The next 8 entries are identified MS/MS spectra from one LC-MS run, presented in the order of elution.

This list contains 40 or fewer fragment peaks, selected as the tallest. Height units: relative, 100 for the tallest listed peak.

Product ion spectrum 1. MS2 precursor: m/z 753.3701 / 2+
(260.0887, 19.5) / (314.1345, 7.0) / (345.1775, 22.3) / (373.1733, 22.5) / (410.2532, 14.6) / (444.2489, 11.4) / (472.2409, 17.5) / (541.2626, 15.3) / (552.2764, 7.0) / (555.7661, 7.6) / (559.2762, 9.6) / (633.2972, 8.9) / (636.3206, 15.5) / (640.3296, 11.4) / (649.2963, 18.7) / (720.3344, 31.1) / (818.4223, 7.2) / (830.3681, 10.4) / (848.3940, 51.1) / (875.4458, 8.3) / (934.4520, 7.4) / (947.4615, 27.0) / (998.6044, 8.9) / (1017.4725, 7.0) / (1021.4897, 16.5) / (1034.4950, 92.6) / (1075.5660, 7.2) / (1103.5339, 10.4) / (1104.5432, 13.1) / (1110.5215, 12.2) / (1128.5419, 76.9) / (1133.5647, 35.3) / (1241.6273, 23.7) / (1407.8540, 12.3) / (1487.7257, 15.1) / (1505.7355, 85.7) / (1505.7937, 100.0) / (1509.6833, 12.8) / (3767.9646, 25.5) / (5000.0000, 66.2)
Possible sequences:
* SGDIVSVQAC[+57.0215]QDVK - confident
Modified residues: carbamidomethylation on C10 | Intensity explained: 49% | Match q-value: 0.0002
Interpreted peaks: b3 (260.0887) | a4 (345.1775) | b4 (373.1733) | a5 (444.2489) | b5 (472.2409) | b6-H2O (541.2626) | b6 (559.2762) | b7-H2O (640.3296) | y5 (649.2963) | y6 (720.3344) | y7 (848.3940) | y8 (947.4615) | b10 (1017.4725) | y9 (1034.4950) | y10 (1133.5647) | prec (1505.7355)

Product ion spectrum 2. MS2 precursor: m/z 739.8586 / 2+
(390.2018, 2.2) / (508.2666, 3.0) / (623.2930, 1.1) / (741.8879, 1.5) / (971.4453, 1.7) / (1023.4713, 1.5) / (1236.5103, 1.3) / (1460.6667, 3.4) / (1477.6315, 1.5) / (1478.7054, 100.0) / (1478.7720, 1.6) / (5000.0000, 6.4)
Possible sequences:
* LINDEDRDWFR - fairly confident
Modified residues: none | Intensity explained: 87% | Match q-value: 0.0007
Interpreted peaks: y5++ (390.2018) | y3 (508.2666) | y4 (623.2930) | b8 (971.4453) | y7 (1023.4713) | prec (1478.7054)

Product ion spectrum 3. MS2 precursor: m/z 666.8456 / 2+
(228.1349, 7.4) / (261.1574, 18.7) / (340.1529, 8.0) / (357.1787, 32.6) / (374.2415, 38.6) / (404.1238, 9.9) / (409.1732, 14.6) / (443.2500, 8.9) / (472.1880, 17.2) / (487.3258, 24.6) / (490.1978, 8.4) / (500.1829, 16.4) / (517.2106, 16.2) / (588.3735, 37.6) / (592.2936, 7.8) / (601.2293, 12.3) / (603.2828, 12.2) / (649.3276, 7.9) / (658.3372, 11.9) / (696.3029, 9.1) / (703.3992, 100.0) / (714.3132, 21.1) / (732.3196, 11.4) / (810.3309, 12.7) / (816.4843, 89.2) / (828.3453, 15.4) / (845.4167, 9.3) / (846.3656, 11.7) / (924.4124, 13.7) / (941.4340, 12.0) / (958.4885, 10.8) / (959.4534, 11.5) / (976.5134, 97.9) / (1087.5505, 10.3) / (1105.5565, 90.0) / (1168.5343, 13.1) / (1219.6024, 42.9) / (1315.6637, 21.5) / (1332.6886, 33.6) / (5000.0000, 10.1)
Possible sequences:
* LNEC[+57.0215]LDTILNK - confident
Modified residues: carbamidomethylation on C4 | Intensity explained: 77% | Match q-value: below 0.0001
Interpreted peaks: b2 (228.1349) | y2 (261.1574) | b3-NH3 (340.1529) | b3 (357.1787) | y3 (374.2415) | int NEC[+57.0215] (404.1238) | int LDTI (443.2500) | y4 (487.3258) | int C[+57.0215]LDT (490.1978) | b4-NH3 (500.1829) | b4 (517.2106) | y5 (588.3735) | prec-NH3++ (658.3372) | y6 (703.3992) | y7 (816.4843) | b7 (846.3656) | b8-H2O (941.4340) | b8 (959.4534) | y8 (976.5134) | y9-H2O (1087.5505) | y9 (1105.5565) | y10 (1219.6024) | prec (1332.6886)

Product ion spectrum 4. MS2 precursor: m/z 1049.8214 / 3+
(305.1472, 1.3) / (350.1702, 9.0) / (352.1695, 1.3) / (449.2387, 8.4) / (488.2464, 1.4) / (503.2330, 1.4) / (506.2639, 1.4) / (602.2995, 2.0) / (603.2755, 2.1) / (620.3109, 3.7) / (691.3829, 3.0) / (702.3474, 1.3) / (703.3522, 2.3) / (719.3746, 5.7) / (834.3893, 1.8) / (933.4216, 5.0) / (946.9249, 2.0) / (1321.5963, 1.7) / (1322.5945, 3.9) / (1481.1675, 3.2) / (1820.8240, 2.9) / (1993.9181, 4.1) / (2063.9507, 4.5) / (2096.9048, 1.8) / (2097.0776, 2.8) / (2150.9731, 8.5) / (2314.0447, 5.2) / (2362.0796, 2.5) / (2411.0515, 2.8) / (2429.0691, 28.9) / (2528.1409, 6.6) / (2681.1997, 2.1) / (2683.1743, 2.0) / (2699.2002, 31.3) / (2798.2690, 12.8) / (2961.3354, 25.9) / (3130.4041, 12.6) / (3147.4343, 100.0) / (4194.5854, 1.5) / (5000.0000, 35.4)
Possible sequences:
* SVYVGNVDYSATAQELENHFHGC[+57.0215]GSIHR - fairly confident
Modified residues: carbamidomethylation on C23 | Intensity explained: 79% | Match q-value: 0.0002
Interpreted peaks: b3 (350.1702) | b4 (449.2387) | b5-H2O (488.2464) | b5 (506.2639) | b6-H2O (602.2995) | b6-NH3 (603.2755) | b6 (620.3109) | b7-NH3 (702.3474) | b7 (719.3746) | b8 (834.3893) | y25+++ (933.4216) | y11 (1321.5963) | y26++ (1481.1675) | y15 (1820.8240) | y18 (2063.9507) | y19 (2150.9731) | y20 (2314.0447) | b21 (2362.0796) | y21-H2O (2411.0515) | y21 (2429.0691) | y22 (2528.1409) | y24-H2O (2681.1997) | y24 (2699.2002) | y25 (2798.2690) | y26 (2961.3354) | prec (3147.4343)

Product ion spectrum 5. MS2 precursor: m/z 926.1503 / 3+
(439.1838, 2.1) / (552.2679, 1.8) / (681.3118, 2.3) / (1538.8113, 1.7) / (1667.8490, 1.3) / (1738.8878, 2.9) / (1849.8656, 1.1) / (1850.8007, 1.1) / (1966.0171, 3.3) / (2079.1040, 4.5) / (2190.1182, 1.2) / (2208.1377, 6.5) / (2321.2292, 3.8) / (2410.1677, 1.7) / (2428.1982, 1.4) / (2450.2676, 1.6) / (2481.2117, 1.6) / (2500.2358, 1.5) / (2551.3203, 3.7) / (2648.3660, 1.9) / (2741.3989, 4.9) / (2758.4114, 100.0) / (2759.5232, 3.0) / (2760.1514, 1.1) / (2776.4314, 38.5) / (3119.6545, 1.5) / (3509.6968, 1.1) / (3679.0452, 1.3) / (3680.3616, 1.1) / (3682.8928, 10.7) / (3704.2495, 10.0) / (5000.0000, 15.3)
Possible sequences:
* QPTELELNIAEHQGSHFTQIATALK - fairly confident
Modified residues: none | Intensity explained: 33% | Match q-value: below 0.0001
Interpreted peaks: b4-NH3 (439.1838) | b5-NH3 (552.2679) | b6-NH3 (681.3118) | y14 (1538.8113) | y15 (1667.8490) | y16 (1738.8878) | y18 (1966.0171) | y19 (2079.1040) | y20-H2O (2190.1182) | y20 (2208.1377) | y21 (2321.2292) | b22-H2O (2428.1982) | y22 (2450.2676) | y23 (2551.3203) | y24 (2648.3660) | prec (2776.4314)

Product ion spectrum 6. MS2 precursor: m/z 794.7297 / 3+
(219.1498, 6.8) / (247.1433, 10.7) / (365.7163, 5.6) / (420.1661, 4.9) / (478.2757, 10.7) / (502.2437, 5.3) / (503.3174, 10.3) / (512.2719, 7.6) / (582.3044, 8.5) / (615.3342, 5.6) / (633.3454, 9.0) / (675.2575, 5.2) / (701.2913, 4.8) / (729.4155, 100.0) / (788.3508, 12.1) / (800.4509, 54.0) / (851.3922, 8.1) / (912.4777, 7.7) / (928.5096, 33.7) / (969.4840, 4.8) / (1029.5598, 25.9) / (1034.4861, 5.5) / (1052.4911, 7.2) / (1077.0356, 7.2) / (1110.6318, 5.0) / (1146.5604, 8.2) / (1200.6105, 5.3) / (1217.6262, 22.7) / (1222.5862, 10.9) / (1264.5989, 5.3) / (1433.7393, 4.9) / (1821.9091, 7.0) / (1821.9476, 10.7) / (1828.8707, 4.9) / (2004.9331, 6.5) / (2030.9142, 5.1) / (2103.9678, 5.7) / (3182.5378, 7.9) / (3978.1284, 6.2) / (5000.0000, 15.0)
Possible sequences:
* VFISWGC[+57.0215]TTIGMTQAPETALAK - fairly confident
Modified residues: carbamidomethylation on C7 | Intensity explained: 65% | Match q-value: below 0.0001
Interpreted peaks: a2 (219.1498) | b2 (247.1433) | y5 (503.3174) | int PETAL (512.2719) | b5-H2O (615.3342) | b5 (633.3454) | y7 (729.4155) | y8 (800.4509) | y9 (928.5096) | y10 (1029.5598) | b9-H2O (1034.4861) | b9 (1052.4911) | y12-NH3 (1200.6105) | y12 (1217.6262) | b11 (1222.5862) | y19-H2O (2004.9331)

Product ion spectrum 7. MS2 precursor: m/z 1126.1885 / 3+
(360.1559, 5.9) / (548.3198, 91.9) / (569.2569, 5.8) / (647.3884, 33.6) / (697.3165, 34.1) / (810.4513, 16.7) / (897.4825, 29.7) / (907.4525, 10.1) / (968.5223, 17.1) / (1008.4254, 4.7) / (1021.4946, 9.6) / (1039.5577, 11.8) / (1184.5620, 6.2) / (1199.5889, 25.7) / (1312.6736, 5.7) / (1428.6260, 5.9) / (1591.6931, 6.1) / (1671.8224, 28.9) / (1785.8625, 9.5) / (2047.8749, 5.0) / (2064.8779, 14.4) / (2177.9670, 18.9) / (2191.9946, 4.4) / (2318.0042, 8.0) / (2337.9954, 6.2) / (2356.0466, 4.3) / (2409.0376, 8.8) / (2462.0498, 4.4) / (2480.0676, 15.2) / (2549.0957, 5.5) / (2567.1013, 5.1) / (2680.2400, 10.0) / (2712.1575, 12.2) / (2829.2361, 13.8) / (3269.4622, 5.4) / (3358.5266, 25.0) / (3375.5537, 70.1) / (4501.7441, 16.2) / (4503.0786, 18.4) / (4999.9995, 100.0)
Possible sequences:
* NPIDEQPLNYDEYNPFDIC[+57.0215]AASYVPIYR - confident
Modified residues: carbamidomethylation on C19 | Intensity explained: 65% | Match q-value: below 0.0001
Interpreted peaks: int PFD (360.1559) | y4 (548.3198) | b5 (569.2569) | y5 (647.3884) | b6 (697.3165) | y6 (810.4513) | y7 (897.4825) | b8 (907.4525) | y8 (968.5223) | b9 (1021.4946) | y9 (1039.5577) | b10 (1184.5620) | y10 (1199.5889) | y11 (1312.6736) | b12 (1428.6260) | b13 (1591.6931) | y14 (1671.8224) | y15 (1785.8625) | b17 (2064.8779) | b18 (2177.9670) | b19 (2337.9954) | y19 (2356.0466) | b20 (2409.0376) | b21-H2O (2462.0498) | b21 (2480.0676) | b22-H2O (2549.0957) | b22 (2567.1013) | y22 (2680.2400) | b23-H2O (2712.1575) | b24 (2829.2361)

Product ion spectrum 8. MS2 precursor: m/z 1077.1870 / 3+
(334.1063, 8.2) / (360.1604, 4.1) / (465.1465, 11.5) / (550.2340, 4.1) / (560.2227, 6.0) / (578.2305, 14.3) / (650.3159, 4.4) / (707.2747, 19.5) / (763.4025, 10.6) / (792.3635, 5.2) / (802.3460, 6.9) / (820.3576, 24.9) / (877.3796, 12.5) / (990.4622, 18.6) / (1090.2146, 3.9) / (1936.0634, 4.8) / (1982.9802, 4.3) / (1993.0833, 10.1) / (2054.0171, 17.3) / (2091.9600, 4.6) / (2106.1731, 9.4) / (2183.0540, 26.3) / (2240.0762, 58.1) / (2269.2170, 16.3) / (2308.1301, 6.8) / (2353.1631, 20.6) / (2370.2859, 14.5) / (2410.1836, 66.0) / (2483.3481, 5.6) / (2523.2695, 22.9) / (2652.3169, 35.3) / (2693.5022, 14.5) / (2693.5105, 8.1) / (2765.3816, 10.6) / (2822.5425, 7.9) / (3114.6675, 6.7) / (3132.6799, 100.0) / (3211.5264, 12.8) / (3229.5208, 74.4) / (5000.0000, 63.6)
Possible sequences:
* SMDMIELGIGEAQVMMQLGNHLQNLEAEK - fairly confident
Modified residues: none | Intensity explained: 61% | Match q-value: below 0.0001
Interpreted peaks: b3 (334.1063) | int DMI (360.1604) | b4 (465.1465) | a5 (550.2340) | b5-H2O (560.2227) | b5 (578.2305) | b6 (707.2747) | a7 (792.3635) | b7-H2O (802.3460) | b7 (820.3576) | b8 (877.3796) | b9 (990.4622) | y17 (1982.9802) | y18 (2054.0171) | y19 (2183.0540) | y20 (2240.0762) | y21 (2353.1631) | y22 (2410.1836) | y23 (2523.2695) | y24 (2652.3169) | y25 (2765.3816) | prec (3229.5208)

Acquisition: Taxonomy: Adineta vaga. Conditions of this sample: material: whole animal soluble protein extract. Protease for the digest: trypsin. The instrument used was timsTOF Pro.